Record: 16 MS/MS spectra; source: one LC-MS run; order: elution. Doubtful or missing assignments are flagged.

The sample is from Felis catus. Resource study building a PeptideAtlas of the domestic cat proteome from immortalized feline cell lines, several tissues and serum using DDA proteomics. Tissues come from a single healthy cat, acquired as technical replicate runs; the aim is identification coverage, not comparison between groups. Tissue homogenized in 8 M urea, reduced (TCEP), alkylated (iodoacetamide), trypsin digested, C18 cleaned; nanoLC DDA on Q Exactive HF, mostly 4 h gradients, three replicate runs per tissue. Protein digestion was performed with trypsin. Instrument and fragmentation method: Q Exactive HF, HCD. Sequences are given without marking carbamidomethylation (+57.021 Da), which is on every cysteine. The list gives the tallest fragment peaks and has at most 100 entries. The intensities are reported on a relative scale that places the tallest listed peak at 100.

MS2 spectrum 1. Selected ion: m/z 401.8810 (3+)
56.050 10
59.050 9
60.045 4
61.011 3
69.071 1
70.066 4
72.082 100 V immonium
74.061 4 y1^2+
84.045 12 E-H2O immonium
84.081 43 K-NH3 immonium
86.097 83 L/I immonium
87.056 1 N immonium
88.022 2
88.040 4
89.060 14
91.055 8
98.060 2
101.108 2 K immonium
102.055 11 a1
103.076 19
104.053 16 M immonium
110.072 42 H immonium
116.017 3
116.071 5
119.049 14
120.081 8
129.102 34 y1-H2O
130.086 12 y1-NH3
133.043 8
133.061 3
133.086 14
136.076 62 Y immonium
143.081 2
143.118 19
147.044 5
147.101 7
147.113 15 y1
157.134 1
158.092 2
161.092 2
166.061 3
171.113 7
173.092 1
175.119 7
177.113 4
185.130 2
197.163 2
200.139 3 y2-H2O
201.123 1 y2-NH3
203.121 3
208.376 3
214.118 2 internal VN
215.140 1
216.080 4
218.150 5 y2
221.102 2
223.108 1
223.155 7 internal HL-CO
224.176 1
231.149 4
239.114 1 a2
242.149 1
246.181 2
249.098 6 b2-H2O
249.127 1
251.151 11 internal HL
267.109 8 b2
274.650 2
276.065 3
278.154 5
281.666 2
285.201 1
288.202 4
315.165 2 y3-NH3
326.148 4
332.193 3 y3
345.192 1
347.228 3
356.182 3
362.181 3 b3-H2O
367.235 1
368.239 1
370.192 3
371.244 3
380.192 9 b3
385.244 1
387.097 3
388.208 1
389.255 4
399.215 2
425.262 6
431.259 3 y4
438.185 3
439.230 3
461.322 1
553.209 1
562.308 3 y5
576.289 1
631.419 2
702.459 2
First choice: EHLYVMVNAK
Conf.: confident
PTMs: none
Bond coverage: 7 of 9
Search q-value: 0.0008
Order taken from the database: E1-H2, Y4-V5

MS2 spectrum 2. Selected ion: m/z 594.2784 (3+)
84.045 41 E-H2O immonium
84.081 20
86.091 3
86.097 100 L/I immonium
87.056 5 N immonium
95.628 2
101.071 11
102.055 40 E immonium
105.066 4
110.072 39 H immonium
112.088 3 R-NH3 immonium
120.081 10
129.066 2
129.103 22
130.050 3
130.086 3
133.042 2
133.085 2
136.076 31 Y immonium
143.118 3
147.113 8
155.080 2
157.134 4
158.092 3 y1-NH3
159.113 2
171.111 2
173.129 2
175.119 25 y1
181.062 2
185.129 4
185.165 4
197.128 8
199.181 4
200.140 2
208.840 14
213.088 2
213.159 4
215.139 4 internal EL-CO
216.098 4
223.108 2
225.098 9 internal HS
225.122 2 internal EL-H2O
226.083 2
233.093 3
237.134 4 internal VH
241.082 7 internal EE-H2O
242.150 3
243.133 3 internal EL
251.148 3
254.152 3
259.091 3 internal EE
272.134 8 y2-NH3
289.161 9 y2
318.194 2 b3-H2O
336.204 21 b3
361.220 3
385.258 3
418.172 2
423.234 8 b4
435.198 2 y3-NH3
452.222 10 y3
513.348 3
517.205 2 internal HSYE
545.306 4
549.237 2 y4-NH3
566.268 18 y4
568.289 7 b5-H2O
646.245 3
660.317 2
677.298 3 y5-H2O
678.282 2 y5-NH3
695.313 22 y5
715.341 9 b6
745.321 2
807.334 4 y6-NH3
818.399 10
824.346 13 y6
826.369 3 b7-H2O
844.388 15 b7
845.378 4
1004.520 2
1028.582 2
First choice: VVHSYEELEENYNR
Conf.: confident
PTMs: none
Bond coverage: 10 of 13
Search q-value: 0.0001
Order taken from the database: V1-H3, Y5-E6

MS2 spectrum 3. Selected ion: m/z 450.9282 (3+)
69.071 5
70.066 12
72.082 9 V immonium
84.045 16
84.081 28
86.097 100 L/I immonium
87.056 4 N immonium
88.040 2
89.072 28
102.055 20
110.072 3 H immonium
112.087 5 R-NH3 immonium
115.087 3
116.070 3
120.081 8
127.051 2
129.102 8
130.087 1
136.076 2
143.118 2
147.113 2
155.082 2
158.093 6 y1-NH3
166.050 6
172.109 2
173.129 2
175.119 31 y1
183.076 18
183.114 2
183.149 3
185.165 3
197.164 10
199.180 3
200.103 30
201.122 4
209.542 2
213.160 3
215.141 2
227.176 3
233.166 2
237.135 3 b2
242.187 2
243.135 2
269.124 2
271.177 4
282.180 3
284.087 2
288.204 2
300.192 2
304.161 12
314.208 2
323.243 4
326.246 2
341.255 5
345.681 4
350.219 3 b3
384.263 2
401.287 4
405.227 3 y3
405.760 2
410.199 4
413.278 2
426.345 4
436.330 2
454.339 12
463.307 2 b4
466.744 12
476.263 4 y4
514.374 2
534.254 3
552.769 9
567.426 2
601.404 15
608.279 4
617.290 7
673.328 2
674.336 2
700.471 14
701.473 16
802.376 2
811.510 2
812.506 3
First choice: VHILINNAAVMR
Conf.: likely

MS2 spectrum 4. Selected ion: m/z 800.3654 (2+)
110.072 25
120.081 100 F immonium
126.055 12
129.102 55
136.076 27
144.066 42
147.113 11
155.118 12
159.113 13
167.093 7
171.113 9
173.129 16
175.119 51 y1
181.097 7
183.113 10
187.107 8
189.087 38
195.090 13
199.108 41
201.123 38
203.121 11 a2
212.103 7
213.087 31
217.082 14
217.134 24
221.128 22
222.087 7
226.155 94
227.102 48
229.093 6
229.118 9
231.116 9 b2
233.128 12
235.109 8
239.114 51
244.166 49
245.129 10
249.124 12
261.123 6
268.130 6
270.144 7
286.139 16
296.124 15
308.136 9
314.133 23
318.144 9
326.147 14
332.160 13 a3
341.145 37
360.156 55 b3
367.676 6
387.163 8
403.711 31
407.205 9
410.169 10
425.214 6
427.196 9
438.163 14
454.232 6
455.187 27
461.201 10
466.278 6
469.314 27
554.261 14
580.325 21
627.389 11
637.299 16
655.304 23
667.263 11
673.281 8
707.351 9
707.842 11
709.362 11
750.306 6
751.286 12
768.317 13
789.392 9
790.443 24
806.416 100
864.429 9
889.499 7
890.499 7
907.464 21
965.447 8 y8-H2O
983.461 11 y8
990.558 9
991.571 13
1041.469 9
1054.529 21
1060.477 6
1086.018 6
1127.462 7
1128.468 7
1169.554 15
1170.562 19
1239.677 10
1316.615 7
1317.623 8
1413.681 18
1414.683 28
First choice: VMEGTVAAQDEFFR
Conf.: possible
Another precursor seems to contribute: DTPENNPDTPFDFTPENYKR, charge 3, m/z 799.68; its peaks: b2 217.08, b3 314.13, y3 466.28, y5 709.36, b7 768.32, y6 806.42, y7 907.46, y8 1054.53, y9 1169.55, y11 1413.68

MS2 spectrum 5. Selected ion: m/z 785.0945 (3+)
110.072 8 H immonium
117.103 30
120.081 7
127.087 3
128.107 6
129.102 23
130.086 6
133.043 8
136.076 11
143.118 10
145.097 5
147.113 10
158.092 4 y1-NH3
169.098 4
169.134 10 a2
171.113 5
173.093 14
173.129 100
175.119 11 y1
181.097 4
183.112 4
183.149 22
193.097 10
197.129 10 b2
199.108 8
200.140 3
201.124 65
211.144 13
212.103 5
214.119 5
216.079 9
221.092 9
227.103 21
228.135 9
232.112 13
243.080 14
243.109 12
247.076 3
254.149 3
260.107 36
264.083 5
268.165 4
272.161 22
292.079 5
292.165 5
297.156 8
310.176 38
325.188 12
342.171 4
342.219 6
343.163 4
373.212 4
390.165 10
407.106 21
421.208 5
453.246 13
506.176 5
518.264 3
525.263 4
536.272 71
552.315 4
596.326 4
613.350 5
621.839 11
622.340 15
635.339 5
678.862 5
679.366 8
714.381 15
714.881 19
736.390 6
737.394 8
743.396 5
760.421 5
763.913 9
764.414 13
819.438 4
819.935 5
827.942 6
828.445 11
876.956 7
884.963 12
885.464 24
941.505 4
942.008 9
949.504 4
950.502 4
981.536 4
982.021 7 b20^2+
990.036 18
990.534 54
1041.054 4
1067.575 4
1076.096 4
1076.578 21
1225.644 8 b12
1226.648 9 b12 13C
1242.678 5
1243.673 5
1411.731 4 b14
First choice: VPPWGRLHAGPGDAVPAGRADTR
Conf.: possible
Another precursor seems to contribute: VCMDLNVTVPEYK, charge 2, m/z 784.37; its peaks: y1 147.11, b2 260.11, y2 310.18, b4 506.18, y4 536.27, y5 635.34, y6 736.39, y8 949.50

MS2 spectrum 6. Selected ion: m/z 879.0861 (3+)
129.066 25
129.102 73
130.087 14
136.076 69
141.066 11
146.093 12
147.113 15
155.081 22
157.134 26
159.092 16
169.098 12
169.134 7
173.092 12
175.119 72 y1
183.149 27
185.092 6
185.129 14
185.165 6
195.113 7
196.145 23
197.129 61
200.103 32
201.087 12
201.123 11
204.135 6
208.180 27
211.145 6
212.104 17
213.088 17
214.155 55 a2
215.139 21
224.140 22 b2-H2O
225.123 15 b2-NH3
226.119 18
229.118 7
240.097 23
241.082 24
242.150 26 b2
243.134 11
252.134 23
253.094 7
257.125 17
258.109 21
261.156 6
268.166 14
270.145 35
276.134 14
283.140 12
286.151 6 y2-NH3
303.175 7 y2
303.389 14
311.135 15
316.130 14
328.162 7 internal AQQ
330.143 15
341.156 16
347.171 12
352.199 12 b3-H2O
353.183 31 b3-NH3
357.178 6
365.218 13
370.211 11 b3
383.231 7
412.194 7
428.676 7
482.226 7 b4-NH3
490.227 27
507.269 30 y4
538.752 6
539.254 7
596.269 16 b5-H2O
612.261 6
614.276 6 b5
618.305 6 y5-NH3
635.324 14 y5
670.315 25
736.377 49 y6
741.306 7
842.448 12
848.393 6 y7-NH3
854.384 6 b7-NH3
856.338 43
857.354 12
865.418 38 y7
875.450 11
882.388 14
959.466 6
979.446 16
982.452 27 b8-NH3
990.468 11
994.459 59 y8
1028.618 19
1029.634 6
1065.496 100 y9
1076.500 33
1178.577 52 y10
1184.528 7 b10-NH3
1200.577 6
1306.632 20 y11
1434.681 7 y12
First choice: QLQEDKEQMAQQLAEETQGFQR
Conf.: confident
PTMs: none
Bond coverage: 14 of 21
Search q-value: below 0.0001
Order taken from the database: Q1-L2, E4-D5, K6-A10, G19-F20

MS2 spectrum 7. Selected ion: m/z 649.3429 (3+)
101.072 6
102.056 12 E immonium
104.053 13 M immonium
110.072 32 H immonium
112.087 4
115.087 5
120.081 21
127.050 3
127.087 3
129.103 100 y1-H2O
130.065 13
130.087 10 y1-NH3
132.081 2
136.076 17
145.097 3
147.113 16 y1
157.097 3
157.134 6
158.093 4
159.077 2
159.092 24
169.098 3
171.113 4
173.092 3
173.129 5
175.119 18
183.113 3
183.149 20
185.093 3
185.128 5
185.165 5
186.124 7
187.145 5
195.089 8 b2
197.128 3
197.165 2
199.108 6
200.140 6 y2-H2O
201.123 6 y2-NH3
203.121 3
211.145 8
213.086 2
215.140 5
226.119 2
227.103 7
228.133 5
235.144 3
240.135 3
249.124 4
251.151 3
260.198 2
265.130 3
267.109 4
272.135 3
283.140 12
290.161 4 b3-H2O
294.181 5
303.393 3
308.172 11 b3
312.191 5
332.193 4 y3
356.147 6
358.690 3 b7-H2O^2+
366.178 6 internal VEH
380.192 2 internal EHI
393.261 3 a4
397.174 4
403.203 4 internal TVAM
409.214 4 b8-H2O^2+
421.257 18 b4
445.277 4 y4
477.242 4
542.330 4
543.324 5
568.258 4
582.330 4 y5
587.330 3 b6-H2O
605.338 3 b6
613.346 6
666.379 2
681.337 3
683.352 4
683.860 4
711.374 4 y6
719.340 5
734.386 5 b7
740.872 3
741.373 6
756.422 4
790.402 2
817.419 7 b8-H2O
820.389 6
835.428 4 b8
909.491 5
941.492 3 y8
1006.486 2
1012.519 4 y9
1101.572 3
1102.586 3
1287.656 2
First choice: HGLLPSETVAMVEHINAK
Conf.: confident
PTMs: none
Bond coverage: 13 of 17
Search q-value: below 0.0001
Order taken from the database: H1-G2, P5-S6, M11-V12, N16-A17

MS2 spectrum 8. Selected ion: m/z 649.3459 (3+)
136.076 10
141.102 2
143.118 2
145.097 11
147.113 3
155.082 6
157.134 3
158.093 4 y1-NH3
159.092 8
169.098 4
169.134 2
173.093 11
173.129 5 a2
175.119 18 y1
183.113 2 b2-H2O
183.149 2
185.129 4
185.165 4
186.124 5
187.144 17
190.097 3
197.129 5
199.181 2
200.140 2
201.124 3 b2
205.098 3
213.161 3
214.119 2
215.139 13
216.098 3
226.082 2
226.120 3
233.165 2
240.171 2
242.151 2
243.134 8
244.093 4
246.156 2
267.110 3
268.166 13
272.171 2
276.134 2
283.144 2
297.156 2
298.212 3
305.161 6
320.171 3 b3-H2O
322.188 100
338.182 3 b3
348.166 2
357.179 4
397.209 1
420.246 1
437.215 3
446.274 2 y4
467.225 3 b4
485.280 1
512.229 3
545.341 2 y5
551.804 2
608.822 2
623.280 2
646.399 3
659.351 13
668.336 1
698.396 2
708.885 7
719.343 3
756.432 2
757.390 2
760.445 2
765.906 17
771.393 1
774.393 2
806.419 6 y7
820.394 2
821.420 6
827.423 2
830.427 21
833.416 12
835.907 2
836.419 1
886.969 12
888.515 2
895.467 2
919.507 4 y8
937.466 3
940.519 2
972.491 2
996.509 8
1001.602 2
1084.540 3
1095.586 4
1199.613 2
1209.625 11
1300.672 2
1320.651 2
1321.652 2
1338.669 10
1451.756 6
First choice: SLHELFGDKLCTVASLR
Conf.: probable
Lower-ranked matches: ATLENVTNLRPLGEDFR selected as M+1 - unlikely
PTMs: only the fixed ones
Bond coverage: 8 of 16
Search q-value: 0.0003
Order taken from the database: S1-L2, L5-K9, C11-T12, A14-L16
Another precursor seems to contribute: LALIQLQVSSVK, charge 2, m/z 649.91; its peaks: y1 147.11, b2 185.13, b3 298.21, y4 420.25, y8 888.52, y9 1001.60

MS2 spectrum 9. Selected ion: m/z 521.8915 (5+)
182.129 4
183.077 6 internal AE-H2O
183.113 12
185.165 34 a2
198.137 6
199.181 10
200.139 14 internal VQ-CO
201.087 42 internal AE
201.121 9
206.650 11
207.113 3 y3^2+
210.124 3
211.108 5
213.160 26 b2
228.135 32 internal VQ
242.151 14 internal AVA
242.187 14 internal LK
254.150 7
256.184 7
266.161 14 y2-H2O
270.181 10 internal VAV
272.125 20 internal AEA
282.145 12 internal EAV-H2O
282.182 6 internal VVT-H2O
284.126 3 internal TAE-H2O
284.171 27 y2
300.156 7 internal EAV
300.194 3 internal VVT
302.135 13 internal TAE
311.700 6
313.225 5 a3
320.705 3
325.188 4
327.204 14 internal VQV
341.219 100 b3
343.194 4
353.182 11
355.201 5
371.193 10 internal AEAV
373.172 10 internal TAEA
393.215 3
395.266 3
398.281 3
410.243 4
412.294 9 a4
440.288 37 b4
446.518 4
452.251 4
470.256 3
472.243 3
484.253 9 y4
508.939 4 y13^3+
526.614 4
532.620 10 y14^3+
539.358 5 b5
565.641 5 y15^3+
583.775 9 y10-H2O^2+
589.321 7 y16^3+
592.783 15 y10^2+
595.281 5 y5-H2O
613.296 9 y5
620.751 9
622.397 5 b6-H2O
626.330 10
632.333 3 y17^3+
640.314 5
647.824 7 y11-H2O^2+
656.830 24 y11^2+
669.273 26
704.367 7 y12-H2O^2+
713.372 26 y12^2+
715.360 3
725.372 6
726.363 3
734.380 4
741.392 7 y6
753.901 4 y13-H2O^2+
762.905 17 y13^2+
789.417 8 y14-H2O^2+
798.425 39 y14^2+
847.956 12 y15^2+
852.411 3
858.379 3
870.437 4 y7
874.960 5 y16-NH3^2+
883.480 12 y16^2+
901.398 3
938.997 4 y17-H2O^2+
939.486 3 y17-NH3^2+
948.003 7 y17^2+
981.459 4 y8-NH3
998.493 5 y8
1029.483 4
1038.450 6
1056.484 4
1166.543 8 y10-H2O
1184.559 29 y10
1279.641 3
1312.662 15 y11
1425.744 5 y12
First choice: IVQVVTAEAVAVLKGEQEKEAEHK
Conf.: confident
PTMs: none
Bond coverage: 19 of 23
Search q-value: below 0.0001
Order taken from the database: I1-V2, T6-A7, G15-E16, H23-K24

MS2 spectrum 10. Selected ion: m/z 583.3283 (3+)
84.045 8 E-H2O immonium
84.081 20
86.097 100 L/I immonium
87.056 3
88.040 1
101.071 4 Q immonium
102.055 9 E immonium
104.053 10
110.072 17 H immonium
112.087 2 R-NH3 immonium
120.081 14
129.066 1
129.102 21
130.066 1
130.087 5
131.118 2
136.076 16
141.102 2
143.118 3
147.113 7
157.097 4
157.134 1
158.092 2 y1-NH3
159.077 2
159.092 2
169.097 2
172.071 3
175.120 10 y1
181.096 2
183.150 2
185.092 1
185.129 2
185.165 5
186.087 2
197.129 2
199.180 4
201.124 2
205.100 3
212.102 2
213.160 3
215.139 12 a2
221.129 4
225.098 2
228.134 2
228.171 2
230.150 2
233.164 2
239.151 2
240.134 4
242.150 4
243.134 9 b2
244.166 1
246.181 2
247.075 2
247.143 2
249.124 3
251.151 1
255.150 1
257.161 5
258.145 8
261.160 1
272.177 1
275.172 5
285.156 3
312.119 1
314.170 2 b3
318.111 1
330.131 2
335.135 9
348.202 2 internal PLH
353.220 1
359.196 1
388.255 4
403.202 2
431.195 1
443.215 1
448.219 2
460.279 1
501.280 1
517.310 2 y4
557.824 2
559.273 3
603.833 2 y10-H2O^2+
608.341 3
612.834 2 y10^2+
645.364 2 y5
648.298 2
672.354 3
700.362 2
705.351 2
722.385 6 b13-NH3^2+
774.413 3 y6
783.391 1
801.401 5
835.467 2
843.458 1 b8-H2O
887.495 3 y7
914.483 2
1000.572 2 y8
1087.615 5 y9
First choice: IEAPLHSLLEQTQLR
Conf.: confident
PTMs: none
Bond coverage: 10 of 14
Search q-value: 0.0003
Order taken from the database: I1-E2, P4-L5, T12-L14

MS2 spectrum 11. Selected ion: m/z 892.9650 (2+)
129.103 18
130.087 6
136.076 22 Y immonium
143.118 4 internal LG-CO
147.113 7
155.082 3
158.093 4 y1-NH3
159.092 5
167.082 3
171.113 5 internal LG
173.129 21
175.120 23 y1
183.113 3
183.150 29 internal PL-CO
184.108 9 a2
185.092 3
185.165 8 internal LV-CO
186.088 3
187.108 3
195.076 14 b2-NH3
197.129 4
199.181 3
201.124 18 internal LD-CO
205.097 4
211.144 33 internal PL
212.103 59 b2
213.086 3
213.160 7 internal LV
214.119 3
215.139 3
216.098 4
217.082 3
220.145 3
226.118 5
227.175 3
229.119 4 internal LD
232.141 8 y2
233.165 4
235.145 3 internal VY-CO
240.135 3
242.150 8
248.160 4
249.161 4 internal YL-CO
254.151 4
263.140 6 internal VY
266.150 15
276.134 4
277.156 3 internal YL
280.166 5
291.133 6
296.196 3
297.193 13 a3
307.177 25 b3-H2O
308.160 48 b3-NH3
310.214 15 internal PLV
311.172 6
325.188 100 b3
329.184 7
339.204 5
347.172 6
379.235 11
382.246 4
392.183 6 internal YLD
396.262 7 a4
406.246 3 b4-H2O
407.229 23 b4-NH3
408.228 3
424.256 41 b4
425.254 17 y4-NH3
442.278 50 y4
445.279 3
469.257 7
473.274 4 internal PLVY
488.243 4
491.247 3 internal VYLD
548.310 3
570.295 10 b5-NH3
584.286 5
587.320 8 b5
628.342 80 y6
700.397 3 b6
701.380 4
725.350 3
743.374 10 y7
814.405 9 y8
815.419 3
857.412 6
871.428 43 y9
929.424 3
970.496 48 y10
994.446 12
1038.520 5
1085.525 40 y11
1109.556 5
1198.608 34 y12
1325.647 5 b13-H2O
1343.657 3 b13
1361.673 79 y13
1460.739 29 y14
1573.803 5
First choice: NPLVYLDVGADGEPLGR
Conf.: confident
PTMs: none
Bond coverage: 13 of 16
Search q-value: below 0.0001
Order taken from the database: N1-P2, G12-E13, P14-L15

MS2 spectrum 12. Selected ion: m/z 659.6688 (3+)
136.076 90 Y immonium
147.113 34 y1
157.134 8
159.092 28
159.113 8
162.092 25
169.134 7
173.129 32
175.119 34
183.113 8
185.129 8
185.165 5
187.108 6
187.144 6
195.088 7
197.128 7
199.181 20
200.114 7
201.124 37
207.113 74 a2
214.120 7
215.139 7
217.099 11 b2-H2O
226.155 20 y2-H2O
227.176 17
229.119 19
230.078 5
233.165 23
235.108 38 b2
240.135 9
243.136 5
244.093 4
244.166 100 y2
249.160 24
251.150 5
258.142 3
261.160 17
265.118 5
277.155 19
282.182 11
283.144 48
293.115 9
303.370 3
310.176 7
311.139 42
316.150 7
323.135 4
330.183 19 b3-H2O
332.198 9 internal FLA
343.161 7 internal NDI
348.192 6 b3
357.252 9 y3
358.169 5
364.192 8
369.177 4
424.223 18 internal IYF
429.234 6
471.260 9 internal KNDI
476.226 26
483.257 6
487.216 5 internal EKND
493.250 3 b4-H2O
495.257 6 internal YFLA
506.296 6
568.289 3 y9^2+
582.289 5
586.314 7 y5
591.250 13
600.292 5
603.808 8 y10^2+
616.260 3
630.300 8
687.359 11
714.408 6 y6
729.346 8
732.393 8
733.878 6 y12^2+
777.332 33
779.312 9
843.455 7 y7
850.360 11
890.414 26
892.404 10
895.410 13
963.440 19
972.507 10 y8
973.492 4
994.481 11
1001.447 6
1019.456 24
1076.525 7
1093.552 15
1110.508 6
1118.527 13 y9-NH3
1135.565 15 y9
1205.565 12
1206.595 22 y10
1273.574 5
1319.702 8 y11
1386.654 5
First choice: FSIYFLAYEEKNDIPK
Conf.: confident
PTMs: none
Bond coverage: 13 of 15
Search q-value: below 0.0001
Order taken from the database: F1-S2, N12-D13
Another precursor seems to contribute: LSVEIWDWDR, charge 2, m/z 659.83; its peaks: y1 175.12, b2 201.12, b4 429.23, y3 476.23, y4 591.25, y5 777.33, y6 890.41, y7 1019.46, y9 1205.57

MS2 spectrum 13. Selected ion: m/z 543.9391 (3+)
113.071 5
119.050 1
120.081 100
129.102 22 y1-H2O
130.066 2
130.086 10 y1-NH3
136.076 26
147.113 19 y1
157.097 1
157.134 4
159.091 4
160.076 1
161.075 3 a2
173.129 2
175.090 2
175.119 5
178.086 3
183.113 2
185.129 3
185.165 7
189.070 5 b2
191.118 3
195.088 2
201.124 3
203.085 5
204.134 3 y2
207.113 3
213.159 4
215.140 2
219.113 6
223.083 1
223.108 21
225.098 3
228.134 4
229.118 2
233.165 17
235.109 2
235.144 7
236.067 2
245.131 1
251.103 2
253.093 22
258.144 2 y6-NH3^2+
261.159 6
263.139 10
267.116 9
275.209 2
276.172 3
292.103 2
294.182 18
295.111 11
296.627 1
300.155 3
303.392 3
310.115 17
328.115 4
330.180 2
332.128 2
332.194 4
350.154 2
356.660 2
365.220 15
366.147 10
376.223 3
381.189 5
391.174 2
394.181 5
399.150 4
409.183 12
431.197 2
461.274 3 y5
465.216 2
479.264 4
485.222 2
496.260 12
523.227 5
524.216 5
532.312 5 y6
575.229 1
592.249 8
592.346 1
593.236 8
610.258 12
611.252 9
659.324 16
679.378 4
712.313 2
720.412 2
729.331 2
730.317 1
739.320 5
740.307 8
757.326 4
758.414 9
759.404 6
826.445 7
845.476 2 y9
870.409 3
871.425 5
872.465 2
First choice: GMVPDDAVEALAGSLGK
Conf.: probable
PTMs: none
Bond coverage: 6 of 16
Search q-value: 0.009
Order taken from the database: G1-M2, V3-V8, E9-L11, G13-L15

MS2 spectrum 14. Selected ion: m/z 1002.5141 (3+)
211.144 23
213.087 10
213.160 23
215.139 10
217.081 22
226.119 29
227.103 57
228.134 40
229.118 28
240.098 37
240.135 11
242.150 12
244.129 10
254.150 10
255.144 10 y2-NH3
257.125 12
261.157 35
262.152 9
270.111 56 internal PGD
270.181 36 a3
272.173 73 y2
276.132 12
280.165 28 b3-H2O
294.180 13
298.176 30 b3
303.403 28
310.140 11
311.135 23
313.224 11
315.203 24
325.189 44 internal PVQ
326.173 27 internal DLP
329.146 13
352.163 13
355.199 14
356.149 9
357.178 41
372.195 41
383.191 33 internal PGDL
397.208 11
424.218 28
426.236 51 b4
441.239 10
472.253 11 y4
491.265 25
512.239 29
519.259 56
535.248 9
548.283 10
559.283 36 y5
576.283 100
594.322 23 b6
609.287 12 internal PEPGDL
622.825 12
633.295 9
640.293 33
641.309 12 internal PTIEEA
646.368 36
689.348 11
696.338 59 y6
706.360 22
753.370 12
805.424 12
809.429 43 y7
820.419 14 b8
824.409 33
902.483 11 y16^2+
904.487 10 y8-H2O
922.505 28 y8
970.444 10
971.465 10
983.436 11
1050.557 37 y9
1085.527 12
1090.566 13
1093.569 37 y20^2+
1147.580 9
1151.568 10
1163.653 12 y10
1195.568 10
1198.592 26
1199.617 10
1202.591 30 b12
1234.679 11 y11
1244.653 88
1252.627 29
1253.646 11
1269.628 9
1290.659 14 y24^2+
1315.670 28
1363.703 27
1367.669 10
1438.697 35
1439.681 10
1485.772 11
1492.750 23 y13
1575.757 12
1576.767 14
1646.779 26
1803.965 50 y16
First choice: TPVQPAPEPGDLPTIEEALQIIHSAEPR
Conf.: confident
PTMs: none
Bond coverage: 15 of 27
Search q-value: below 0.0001
Order taken from the database: T1-V3, P5-A6, P7-E8, P9-L12, P13-I15, A25-E26, P27-R28

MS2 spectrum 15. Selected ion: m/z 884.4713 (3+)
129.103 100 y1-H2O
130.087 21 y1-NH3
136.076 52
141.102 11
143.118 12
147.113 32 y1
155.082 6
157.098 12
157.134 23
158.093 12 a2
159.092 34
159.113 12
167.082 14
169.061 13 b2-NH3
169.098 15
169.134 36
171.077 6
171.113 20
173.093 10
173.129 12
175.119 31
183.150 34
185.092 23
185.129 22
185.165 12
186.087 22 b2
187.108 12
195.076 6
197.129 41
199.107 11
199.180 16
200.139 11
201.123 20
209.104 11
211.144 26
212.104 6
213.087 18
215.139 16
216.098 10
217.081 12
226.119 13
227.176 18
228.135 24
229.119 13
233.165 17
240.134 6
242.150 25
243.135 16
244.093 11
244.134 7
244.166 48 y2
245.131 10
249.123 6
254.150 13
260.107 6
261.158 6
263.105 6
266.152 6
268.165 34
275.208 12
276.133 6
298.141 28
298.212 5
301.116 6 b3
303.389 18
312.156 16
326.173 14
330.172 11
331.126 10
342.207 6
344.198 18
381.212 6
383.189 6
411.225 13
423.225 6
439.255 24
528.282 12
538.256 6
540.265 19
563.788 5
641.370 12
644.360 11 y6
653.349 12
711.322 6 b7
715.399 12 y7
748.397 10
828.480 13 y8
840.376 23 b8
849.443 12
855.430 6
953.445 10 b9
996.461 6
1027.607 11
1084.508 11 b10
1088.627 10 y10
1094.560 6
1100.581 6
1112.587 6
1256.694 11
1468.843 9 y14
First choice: NADPAELELMVPSPVFILAAESLPK
Conf.: confident
PTMs: none
Bond coverage: 13 of 24
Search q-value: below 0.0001
Order taken from the database: N1-A2, P4-L7, P12-V15, F16-I17, A20-L23

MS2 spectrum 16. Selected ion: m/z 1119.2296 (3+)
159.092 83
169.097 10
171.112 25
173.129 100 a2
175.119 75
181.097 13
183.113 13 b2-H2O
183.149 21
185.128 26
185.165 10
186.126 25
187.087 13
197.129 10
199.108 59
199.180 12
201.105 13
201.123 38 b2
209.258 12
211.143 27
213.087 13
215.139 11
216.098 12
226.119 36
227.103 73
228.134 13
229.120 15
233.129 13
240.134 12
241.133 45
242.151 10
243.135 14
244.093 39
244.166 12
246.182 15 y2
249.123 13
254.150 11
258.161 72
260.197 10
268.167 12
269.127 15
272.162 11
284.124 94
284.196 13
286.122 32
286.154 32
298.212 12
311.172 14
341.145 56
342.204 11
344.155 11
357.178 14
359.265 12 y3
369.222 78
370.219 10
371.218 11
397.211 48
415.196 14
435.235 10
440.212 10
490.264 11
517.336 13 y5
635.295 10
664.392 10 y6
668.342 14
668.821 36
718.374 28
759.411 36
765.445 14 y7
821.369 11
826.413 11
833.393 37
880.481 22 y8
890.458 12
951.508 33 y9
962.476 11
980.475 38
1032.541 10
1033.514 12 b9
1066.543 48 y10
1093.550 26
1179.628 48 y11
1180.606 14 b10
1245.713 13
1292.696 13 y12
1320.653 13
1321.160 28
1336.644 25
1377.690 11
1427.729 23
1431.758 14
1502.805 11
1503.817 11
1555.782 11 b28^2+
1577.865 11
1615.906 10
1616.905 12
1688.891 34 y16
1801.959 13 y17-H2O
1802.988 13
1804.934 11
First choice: SIPTYKDLDFIQDMPEGLLLDADTFSALVK
Conf.: probable
PTMs: none
Bond coverage: 14 of 29
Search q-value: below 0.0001
Order taken from the database: S1-I2, P3-D9, I11-M14, P15-L18, S26-A27, V29-K30